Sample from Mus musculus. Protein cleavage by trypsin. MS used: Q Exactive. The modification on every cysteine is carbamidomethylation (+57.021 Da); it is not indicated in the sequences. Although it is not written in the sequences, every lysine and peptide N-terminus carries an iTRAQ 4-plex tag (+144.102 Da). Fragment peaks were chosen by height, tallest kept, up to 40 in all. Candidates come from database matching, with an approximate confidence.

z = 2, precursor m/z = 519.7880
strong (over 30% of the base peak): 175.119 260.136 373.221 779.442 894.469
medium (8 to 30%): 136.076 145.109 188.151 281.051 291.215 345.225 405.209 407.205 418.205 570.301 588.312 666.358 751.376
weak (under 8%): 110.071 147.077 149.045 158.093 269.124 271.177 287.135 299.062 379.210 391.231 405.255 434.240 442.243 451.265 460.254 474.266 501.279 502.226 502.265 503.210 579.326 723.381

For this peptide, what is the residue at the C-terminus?
R, arginine.

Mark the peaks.
175.119: y1 +R, 451.265: y3 +YI, 579.326: y4 +Q, 666.358: y5 +S, 779.442: y6 +L, 260.136: b1 +D, 373.221: b2 +L, 460.254: b3 +S, 588.312: b4 +Q, 751.376: b5 +Y, 158.093: y1-NH3, 271.177: y2-NH3, 434.240: y3-NH3, 442.243: b3-H2O, 570.301: b4-H2O, 345.225: a2, 723.381: a5, 136.076: immonium Y, 145.109: tag ion

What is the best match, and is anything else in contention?
DLSQYIR
Est. probability: 99%